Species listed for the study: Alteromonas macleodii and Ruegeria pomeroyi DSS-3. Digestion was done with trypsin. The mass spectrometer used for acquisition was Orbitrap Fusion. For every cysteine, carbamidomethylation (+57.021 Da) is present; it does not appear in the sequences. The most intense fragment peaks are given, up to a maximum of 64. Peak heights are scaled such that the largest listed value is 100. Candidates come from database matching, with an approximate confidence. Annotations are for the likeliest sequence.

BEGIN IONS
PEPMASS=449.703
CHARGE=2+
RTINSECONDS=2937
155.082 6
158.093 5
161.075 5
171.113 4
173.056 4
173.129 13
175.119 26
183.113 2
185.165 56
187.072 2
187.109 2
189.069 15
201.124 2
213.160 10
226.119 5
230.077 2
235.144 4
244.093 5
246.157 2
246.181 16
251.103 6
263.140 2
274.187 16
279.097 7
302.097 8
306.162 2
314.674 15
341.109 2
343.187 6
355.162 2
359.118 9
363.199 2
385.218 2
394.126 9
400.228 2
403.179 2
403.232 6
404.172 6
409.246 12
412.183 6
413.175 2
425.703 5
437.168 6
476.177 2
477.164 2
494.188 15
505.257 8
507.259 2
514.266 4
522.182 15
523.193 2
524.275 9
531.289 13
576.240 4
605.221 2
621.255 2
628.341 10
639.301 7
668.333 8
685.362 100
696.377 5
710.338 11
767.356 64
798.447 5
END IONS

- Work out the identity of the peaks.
  246.181 [y2 +VK], 409.246 [y3 +Y], 524.275 [y4 +D], 639.301 [y5 +D], 710.338 [y6 +A], 767.356 [y7 +G], 189.069 [b2 +MG], 161.075 [a2], 244.093 [int(GAD)], 302.097 [int(ADD)], 359.118 [int(GADD)], 394.126 [int(DDY)]

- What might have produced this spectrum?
  MGADDYVK (confidence 99%)
Further peaks fit a co-eluting peptide: VIGPQEVR [z=2] - 175.119 [y1], 213.160 [b2], 274.187 [y2], 403.232 [y3], 531.289 [y4], 628.341 [y5], 685.362 [y6], 798.447 [y7]